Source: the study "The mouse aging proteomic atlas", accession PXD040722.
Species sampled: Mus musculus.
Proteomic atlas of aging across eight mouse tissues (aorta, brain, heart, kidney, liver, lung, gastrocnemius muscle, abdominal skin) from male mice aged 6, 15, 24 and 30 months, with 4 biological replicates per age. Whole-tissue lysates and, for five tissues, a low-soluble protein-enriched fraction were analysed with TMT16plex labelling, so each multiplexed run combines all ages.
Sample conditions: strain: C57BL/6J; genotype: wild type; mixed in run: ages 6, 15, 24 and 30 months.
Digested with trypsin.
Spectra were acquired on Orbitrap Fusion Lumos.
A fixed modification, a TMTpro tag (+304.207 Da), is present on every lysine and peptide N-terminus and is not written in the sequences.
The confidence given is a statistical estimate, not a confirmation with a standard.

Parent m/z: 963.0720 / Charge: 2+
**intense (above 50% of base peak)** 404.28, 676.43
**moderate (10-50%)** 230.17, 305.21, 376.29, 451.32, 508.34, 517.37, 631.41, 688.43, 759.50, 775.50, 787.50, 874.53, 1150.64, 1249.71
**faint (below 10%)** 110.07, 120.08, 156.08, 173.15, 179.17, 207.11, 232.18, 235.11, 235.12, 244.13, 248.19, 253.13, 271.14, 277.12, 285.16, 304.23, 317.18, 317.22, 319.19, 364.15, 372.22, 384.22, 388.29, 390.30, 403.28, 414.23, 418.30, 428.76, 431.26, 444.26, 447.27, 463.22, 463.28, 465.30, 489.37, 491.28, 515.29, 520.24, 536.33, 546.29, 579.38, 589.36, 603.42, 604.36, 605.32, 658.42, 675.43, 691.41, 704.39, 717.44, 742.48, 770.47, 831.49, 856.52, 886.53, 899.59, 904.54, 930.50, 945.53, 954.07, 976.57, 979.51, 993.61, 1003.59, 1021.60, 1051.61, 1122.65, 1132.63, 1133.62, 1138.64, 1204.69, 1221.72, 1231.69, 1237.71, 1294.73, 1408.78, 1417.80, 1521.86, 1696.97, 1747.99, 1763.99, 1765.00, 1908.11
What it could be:
1. VLNGVSFEVPAGK (99%)
Modified residues: only the fixed ones; Chemical formula: C76[13C]14H147N17[15N]4O24; Intensity explained: 83%; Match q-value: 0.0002; Source protein: Iron-sulfur clusters transporter ABCB7, mitochondrial (Abcb7, Q61102); Residues: 487-499; Order taken from the database: none
Peak annotations:
451.32  y1 +K
508.34  y2 +G
579.38  y3 +A
676.43  y4 +P
775.50  y5 +V
904.54  y6 +E
1051.61  y7 +F
1138.64  y8 +S
1237.71  y9 +V
1294.73  y10 +G
1408.78  y11 +N
1521.86  y12 +L
404.28  b1 +V
517.37  b2 +L
631.41  b3 +N
688.43  b4 +G
787.50  b5 +V
874.53  b6 +S
1021.60  b7 +F
1150.64  b8 +E
1249.71  b9 +V
1417.80  b11 +PA
658.42  y4-H2O
886.53  y6-H2O
444.26  y6-NH3 2+
770.47  b5-NH3
856.52  b6-H2O
1003.59  b7-H2O
1132.63  b8-H2O
1133.62  b8-NH3
1231.69  b9-H2O
376.29  a1
489.37  a2
603.42  a3
759.50  a5
993.61  a7
1122.65  a8
1221.72  a9
954.07  precursor-H2O 2+
207.11  internal SF-CO
235.11  internal SF
244.13  internal GVS
271.14  internal NGV
277.12  internal FE
285.16  internal LNG
364.15  internal SFE
384.22  internal LNGV
463.22  internal VSFE
120.08  imm F
305.21  cleaved tag